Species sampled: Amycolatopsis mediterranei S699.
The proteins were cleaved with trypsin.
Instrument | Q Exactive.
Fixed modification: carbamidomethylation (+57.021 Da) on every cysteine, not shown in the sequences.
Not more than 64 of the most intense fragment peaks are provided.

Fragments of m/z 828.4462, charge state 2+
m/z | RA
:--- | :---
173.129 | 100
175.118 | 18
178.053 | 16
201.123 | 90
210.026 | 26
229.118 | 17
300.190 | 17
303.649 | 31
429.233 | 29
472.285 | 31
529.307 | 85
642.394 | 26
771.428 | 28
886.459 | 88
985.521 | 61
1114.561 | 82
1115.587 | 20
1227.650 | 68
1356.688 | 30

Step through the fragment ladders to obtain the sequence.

The 2+ precursor at m/z 828.4462 corresponds to a neutral mass of 1654.878 Da.

y ladder from the C-terminus, baseline water + proton = 19.018:
y1 175.118: +156.100 = R
y? 472.285: +297.167 = an unread stretch
y? 529.307: +57.022 = G
y? 642.394: +113.087 = L/I
y? 771.428: +129.034 = E
y? 886.459: +115.031 = D
y? 985.521: +99.062 = V
y? 1114.561: +129.040 = E
y? 1227.650: +113.089 = L/I
y? 1356.688: +129.038 = E
From the end of the y ladder to the whole peptide (MH+): 299.20 = an unread stretch

b-ion series, N-terminus onward, starting at 1.007 (a proton):
b2 201.123: +200.116 = maybe L/I + S, or T + V; order not shown
b3 300.190: +99.067 = V
b4 429.233: +129.043 = E

These steps get as far as [200.116 Da]VELEVDELG[297.167 Da]R, leaving the gaps open. L is written for L/I.

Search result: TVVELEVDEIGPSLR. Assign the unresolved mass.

The gap of 200.116 is TV, calculated 200.116.
The gap of 297.167 is PSL, calculated 297.169.
Total: 1654.878 Da calculated, 1654.878 Da from the precursor.

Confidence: very strong
Annotation: 173.129 [a2], 201.123 [b2], 886.459 [y8], 529.307 [y5], 1114.561 [y10], 1227.650 [y11], 985.521 [y9], 472.285 [y4], 1356.688 [y12], 429.233 [b4], 771.428 [y7], 642.394 [y6], 175.118 [y1], 229.118 [internal-VE], 300.190 [b3]